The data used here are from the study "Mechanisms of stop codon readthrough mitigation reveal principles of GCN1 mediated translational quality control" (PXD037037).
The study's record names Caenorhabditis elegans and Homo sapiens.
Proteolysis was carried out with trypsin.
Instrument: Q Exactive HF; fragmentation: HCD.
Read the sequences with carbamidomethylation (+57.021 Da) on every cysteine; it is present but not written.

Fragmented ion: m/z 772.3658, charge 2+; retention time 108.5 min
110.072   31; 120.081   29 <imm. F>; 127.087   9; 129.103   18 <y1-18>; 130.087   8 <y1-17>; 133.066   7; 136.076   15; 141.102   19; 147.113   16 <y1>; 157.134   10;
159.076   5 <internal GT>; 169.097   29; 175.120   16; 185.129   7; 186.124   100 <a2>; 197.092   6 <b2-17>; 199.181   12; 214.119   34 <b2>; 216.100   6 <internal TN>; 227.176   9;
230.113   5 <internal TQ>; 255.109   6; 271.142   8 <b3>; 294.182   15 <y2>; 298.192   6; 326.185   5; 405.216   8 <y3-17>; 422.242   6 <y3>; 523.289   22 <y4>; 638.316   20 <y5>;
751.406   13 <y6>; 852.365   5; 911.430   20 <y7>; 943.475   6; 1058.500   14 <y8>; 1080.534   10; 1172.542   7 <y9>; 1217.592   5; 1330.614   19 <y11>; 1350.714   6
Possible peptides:
- NVGTNFCIDTQFK [99%]
Formula: C67H102N18O22S | Precursor error: +2.2 ppm | Matched intensity: 64% | Protein match: Putative polypeptide N-acetylgalactosaminyltransferase 10 (gly-10, O45947) | Position in protein: 542-554 | Precursor neutral mass: 1542.717 Da | Stretches of unproven order: N1-V2